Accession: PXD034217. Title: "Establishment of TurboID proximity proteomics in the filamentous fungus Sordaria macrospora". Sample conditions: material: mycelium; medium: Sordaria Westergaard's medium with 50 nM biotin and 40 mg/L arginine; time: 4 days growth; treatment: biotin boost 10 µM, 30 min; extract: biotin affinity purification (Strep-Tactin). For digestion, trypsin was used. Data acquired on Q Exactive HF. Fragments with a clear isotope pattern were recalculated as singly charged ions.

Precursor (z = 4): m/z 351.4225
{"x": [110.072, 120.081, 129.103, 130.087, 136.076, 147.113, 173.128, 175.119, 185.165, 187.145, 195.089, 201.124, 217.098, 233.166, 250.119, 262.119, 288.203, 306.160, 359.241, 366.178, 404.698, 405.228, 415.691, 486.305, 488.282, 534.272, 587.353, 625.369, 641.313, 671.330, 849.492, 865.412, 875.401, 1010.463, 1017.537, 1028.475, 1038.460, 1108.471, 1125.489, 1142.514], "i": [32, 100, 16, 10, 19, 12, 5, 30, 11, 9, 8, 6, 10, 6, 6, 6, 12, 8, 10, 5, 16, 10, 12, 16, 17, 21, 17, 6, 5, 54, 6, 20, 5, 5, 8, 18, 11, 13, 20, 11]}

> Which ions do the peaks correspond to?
{"120.081": "imm F", "671.330": "y5", "110.072": "imm H", "175.119": "y1", "534.272": "y4", "865.412": "y7", "1125.489": "y9-NH3", "136.076": "imm Y", "1028.475": "y8", "404.698": "y6(2+)", "1142.514": "y9", "405.228": "y3", "306.160": "y2", "195.089": "internal GH", "233.166": "a2", "262.119": "internal FN", "366.178": "internal HEV", "1010.463": "y8-H2O"}

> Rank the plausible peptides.
LFNYGHHEVMR
Confidence: 99%

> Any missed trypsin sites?
Missed cleavages: none.